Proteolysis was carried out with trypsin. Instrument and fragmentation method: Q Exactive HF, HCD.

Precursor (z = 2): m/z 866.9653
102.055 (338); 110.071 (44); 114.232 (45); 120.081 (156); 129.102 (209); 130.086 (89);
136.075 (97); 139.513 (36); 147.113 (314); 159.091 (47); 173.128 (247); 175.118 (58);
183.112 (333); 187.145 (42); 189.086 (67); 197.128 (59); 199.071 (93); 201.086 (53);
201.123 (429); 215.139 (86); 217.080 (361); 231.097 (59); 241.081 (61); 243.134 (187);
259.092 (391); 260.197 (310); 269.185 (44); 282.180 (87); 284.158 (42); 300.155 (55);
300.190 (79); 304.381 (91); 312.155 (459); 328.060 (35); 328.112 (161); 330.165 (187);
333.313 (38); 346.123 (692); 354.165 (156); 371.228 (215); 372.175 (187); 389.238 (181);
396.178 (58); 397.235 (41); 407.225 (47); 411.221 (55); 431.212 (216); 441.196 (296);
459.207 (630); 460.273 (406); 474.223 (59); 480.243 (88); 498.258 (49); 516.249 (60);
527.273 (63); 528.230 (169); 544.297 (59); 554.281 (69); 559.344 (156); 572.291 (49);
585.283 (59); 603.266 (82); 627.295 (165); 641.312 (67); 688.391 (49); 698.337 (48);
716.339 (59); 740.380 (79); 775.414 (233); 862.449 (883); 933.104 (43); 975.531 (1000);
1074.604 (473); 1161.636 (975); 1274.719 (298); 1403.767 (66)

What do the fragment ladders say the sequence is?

The precursor ion at m/z 866.9653 carries charge 2+, so its neutral mass is 1731.916 Da.

The y ladder begins at 19.018 (water plus a proton) and is read from the C-terminus:
y1 147.113: +128.095 = K
y2 260.197: +113.084 = L/I
y3 389.238: +129.041 = E
y4 460.273: +71.035 = A
y5 559.344: +99.071 = V
y6 688.391: +129.047 = E
y7 775.414: +87.023 = S
y8 862.449: +87.035 = S
y9 975.531: +113.082 = L/I
y10 1074.604: +99.073 = V
y11 1161.636: +87.032 = S
y12 1274.719: +113.083 = L/I
y13 1403.767: +129.048 = E
Last y ion to whole peptide (MH+): 329.16 = a gap, left open

b ions, from the N-terminus, starting at a proton (1.007):
b2 201.123: +200.116 = a gap that may be L/I + S, or T + V (this step gives no order)
b3 330.165: +129.042 = E
b4 459.207: +129.042 = E
b5 572.291: +113.084 = L/I

From these steps alone: [200.116]EELSVLSSEVAELK. I and L are not distinguished.

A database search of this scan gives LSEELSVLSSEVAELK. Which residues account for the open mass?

LS accounts for the 200.116 gap (calc. 200.116).
Calculated mass 1731.914 Da; observed 1731.916 Da.

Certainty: very high, 99%
Marked peaks: imm. E = 102.055; y1-H2O = 129.102; y1-NH3 = 130.086; y1 = 147.113; a2 = 173.128; b2-H2O = 183.112; internal SE-CO = 189.086; internal SE-H2O = 199.071; internal AE = 201.086; b2 = 201.123; internal EL-CO = 215.139; internal SE = 217.080; internal EE-CO = 231.097; internal EE-H2O = 241.081; internal EL = 243.134; internal EE = 259.092; y2 = 260.197; internal LSV-H2O = 282.180; internal EVA = 300.155; internal LSV = 300.190; b3-H2O = 312.155; internal SEE-H2O = 328.112; b3 = 330.165; internal SEE = 346.123; internal EEL-H2O = 354.165; y3-H2O = 371.228; internal EEL = 372.175; y3 = 389.238; a4 = 431.212; b4-H2O = 441.196; b4 = 459.207; y4 = 460.273; a5 = 544.297; b5-H2O = 554.281; y5 = 559.344; b5 = 572.291; b6-H2O = 641.312; y6 = 688.391; b7-H2O = 740.380; y7 = 775.414; y8 = 862.449; y9 = 975.531; y10 = 1074.604; y11 = 1161.636; y12 = 1274.719; y13 = 1403.767